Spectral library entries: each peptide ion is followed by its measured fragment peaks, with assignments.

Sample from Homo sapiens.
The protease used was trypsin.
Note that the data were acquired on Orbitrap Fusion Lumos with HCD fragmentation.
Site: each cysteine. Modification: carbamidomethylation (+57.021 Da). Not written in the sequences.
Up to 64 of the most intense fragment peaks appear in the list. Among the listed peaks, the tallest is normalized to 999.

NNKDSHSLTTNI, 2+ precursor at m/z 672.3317
#1 129.102(334)
#2 136.076(127)
#3 143.081(127)
#4 147.112(125)
#5 171.076(258)
#6 175.119(442)
#7 178.222(119)
#8 184.071(185)
#9 185.092(152)
#10 187.107(136)
#11 200.139(188)
#12 212.067(120) [b2-17]
#13 212.092(144)
#14 216.097(383)
#15 229.093(246) [b2]
#16 229.118(221) [y2-17]
#17 230.114(481)
#18 246.145(468) [y2]
#19 284.160(138)
#20 299.135(117)
#21 331.161(120) [int KDS]
#22 342.222(138)
#23 347.192(132) [y3]
#24 357.177(154)
#25 401.215(422)
#26 443.270(174)
#27 472.216(151) [b4]
#28 490.233(164) [b9-18(2+)]
#29 490.728(153) [b9-17(2+)]
#30 499.240(137) [b9(2+)]
#31 523.240(125)
#32 523.739(176)
#33 531.753(194)
#34 532.245(255)
#35 540.757(320) [b10-18(2+)]
#36 541.251(133) [b10-17(2+)]
#37 549.761(237) [b10(2+)]
#38 558.249(135)
#39 589.272(157)
#40 598.273(337) [b11-17(2+)]
#41 598.767(421)
#42 606.785(400) [b11(2+)]
#43 607.277(999)
#44 612.731(123)
#45 629.211(129)
#46 643.238(212)
#47 663.327(153) [prec-18(2+)]
#48 663.820(137) [prec-17(2+)]
#49 696.305(288) [b6]
#50 783.337(172) [b7]
#51 785.412(146) [y7]
#52 861.349(158)
#53 878.412(140) [b8-18]
#54 879.397(143) [b8-17]
#55 896.423(292) [b8]
#56 903.501(162)
#57 979.456(142) [b9-18]
#58 980.457(166) [b9-18 13C]
#59 985.461(150)
#60 987.473(127) [y9]
#61 997.471(224) [b9]
#62 1081.507(121)
#63 1116.576(117)
#64 1213.547(231)
Posterior probability: 99%

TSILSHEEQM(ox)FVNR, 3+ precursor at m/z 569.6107
#1 143.082(194)
#2 147.113(192)
#3 150.574(176)
#4 150.583(219)
#5 150.593(377)
#6 150.602(199)
#7 155.082(157)
#8 161.092(392) [a2]
#9 171.076(204) [b2-18]
#10 173.128(313)
#11 175.119(255) [y1]
#12 189.087(320) [b2]
#13 199.051(144)
#14 201.124(281)
#15 202.074(357)
#16 233.166(183)
#17 235.144(339)
#18 242.150(152)
#19 251.150(155)
#20 260.197(180)
#21 263.140(632)
#22 284.161(503) [b3-18]
#23 298.141(155)
#24 341.183(252)
#25 350.172(999)
#26 367.235(167)
#27 388.231(225) [y3]
#28 428.252(156)
#29 442.245(153)
#30 443.253(290)
#31 444.262(310)
#32 452.216(466)
#33 454.268(409)
#34 456.229(286)
#35 466.304(152)
#36 470.229(175) [y7(2+)]
#37 496.315(353)
#38 513.249(151) [b9(2+)]
#39 525.269(203)
#40 535.301(324) [y4]
#41 538.271(382)
#42 548.285(209)
#43 551.284(224)
#44 552.280(265)
#45 553.270(165)
#46 553.337(401)
#47 560.779(334)
#48 603.275(308) [y9(2+)]
#49 646.792(436) [y10(2+)]
#50 659.338(163)
#51 671.835(194)
#52 682.337(193) [y5]
#53 694.825(196) [y11-17(2+)]
#54 703.333(673) [y11(2+)]
#55 727.878(229) [y12-64(2+)]
#56 751.365(172) [y12-17(2+)]
#57 759.876(770) [y12(2+)]
#58 795.386(210)
#59 803.390(255) [y13(2+)]
#60 803.893(406) [y13(2+) 13C]
#61 877.429(303)
#62 939.434(161) [y7]
#63 1040.455(151)
#64 1068.480(148) [y8]
Posterior probability: 99%